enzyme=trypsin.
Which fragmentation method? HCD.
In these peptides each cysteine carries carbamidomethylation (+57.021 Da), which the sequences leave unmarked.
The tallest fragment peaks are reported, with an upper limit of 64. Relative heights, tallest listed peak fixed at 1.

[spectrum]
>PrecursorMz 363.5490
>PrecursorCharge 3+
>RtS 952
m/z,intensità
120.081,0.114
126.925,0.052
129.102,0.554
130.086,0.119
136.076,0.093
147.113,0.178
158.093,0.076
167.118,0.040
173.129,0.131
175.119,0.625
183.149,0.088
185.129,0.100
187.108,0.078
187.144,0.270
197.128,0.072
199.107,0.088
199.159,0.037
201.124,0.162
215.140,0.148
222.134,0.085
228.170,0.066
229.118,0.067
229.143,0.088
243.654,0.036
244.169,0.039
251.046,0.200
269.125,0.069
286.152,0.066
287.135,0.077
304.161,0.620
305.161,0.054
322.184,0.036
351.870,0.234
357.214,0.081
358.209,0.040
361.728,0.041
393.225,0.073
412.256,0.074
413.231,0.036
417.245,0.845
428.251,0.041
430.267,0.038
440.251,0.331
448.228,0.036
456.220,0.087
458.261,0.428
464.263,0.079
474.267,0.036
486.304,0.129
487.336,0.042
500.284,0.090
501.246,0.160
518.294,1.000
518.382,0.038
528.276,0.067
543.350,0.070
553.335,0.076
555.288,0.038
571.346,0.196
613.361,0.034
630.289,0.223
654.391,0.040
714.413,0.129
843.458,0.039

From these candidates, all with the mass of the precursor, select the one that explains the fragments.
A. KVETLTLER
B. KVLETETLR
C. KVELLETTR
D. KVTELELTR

Pick A, KVETLTLER. The b and y ion matches total 8 for A, 4 for B, 3 for C and 5 for D.

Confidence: very high, 99%
Explained peaks:
y1-NH3	158.093
y1	175.119
int(TL-CO)	187.144
int(TL-H2O)	197.128
int(VE-CO)	201.124
int(TL)	215.140
b2	228.170
int(VE)	229.118
y2-H2O	286.152
y2-NH3	287.135
y2	304.161
b3	357.214
y3	417.245
a4	430.267
b4-H2O	440.251
b4	458.261
y4-H2O	500.284
y4	518.294
a5	543.350
b5-H2O	553.335
b5	571.346
y5-H2O	613.361
y6-H2O	714.413
y7-H2O	843.458